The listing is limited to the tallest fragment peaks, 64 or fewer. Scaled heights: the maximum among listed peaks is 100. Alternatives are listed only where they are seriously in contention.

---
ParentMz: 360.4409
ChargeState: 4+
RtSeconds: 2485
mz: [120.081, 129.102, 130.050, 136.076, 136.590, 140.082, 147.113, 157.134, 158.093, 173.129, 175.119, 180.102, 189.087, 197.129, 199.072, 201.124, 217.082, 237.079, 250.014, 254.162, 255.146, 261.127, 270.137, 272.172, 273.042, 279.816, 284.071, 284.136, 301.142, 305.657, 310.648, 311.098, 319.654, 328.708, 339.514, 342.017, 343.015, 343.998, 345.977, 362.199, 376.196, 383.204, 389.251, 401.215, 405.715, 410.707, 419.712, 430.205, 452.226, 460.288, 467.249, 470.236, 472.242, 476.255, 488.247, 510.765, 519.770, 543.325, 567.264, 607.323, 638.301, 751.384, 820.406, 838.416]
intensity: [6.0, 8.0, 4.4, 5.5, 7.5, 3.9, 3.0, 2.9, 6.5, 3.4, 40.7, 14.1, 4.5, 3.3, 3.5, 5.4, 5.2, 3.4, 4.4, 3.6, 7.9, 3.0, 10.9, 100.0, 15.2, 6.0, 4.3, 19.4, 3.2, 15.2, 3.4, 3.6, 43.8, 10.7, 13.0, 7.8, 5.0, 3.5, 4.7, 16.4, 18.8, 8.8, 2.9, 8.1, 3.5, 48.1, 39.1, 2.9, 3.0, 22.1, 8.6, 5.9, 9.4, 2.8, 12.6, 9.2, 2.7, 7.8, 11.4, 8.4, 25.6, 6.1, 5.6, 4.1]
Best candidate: SARDHAISLSEPR
Probability correct: 0.99
Modifications: none; Precursor mass error: +1.4 ppm; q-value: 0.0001; Organism: Homo sapiens; Residues whose order the peaks leave open: S1-R3
Annotation: 136.590 -> y2++; 158.093 -> b3++; 173.129 -> int(IS-CO); 175.119 -> y1; 189.087 -> int(SE-CO); 199.072 -> int(SE-H2O); 201.124 -> int(IS); 217.082 -> int(SE); 254.162 -> y2-H2O; 255.146 -> y2-NH3; 272.172 -> y2; 284.136 -> b5++; 310.648 -> b6-H2O++; 319.654 -> b6++; 376.196 -> b7++; 383.204 -> y3-H2O; 401.215 -> y3; 410.707 -> b8-H2O++; 419.712 -> b8++; 430.205 -> b4; 467.249 -> b9-H2O++; 470.236 -> y4-H2O; 476.255 -> b9++; 488.247 -> y4; 510.765 -> b10-H2O++; 519.770 -> b10++; 567.264 -> b5; 638.301 -> b6; 751.384 -> b7; 820.406 -> b8-H2O; 838.416 -> b8

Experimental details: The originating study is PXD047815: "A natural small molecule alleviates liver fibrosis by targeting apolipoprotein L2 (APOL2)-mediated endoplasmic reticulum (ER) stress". The sample analysed here came from Homo sapiens. Conditions of this sample: strain: LX-2; material: cell lysate; treatment: TGF-β1. Enzyme: trypsin. How were the spectra acquired? On Q Exactive, using HCD.